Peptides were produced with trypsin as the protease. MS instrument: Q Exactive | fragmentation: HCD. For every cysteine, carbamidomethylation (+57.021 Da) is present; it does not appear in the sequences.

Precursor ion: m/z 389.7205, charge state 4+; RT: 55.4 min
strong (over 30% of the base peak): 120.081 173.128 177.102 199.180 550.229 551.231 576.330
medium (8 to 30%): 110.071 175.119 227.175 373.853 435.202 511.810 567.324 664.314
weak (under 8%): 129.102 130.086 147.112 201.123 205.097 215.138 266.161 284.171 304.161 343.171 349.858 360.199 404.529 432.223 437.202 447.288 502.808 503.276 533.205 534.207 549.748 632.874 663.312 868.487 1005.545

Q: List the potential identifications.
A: GFSLEELRVAGIHK (confidence 99%)

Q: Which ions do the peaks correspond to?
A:
- 110.071: imm(H)
- 120.081: imm(F)
- 129.102: y1-H2O
- 130.086: y1-NH3
- 147.112: y1
- 177.102: a2
- 205.097: b2
- 266.161: y2-H2O
- 284.171: y2
- 447.288: y8++
- 502.808: y9-H2O++
- 511.810: y9++
- 567.324: y10-H2O++
- 576.330: y10++
- 632.874: y11++